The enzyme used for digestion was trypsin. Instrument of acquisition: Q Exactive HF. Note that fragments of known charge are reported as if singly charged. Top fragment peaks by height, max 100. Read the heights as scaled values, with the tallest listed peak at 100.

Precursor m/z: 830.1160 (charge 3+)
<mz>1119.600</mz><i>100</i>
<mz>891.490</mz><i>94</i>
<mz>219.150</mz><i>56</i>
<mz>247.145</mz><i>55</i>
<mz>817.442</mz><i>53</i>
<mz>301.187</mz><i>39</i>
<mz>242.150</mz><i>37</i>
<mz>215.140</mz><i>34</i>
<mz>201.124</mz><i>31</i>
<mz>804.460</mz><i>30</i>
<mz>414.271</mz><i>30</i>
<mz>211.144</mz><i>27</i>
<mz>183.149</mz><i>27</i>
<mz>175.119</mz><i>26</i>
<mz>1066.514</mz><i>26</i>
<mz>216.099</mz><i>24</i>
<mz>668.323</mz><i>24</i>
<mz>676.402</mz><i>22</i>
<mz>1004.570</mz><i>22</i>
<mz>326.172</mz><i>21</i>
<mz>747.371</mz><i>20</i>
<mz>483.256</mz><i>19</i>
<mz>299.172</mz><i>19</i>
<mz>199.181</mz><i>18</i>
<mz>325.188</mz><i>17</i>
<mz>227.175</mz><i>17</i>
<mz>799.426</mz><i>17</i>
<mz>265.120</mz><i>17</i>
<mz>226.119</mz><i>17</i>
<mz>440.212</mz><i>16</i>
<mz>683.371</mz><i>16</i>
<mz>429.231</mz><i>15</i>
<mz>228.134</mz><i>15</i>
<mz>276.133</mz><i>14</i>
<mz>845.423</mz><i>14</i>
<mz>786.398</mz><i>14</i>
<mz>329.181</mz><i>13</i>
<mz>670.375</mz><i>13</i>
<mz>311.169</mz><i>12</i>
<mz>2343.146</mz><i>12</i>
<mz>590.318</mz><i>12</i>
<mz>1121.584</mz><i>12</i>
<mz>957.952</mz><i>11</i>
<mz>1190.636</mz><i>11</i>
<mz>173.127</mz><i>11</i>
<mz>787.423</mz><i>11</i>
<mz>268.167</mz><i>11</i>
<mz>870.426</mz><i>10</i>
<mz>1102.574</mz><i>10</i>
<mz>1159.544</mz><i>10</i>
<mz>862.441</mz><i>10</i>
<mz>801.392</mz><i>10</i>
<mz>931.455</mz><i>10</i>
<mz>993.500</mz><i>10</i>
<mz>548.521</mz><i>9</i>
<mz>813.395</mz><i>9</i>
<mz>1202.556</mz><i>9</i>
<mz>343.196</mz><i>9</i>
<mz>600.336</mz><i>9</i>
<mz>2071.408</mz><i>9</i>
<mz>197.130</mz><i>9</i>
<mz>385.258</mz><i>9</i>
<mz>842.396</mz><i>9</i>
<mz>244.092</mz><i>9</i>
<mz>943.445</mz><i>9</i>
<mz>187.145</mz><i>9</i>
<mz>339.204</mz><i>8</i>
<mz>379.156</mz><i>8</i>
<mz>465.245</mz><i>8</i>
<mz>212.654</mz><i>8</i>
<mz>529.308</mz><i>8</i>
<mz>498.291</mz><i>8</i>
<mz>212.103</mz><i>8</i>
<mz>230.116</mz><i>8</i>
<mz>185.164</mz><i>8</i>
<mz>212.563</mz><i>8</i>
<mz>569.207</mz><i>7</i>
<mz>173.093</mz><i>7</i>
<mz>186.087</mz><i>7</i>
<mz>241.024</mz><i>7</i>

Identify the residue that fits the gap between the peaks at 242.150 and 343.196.
Gap: 101.046 | Match: threonine (T) | Residue mass: 101.048

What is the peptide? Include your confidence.
LQTLVDFPLDNLDLSQYVIGPK (firm, 99%)

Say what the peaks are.
y10 at 1119.60 | y8 at 891.49 | b7 at 817.44 | y3 at 301.19 | b2 at 242.15 | y7 at 804.46 | y4 at 414.27 | internal PLDNLD at 668.32 | y6 at 676.40 | y9 at 1004.57 | b3-NH3 at 326.17 | b3-H2O at 325.19 | b7-H2O at 799.43 | internal PLDN at 440.21 | internal TLVD at 429.23 | internal LSQ at 329.18 | b6 at 670.38 | internal LSQ-H2O at 311.17 | internal IGP at 268.17 | y10-NH3 at 1102.57 | b3 at 343.20

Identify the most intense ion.
The m/z 1119.600 peak is y10, meaning the last 10 residues (DLSQYVIGPK), charge 1+.

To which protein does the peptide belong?
Ubiquitin carboxyl-terminal hydrolase 8 isoform X1 (usp8, A0AC58HW33), residues 982 to 1003.

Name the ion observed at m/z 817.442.
m/z 817.442 is labelled b7, which refers to the first 7 residues (LQTLVDF), charge 1+.

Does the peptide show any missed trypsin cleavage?
None.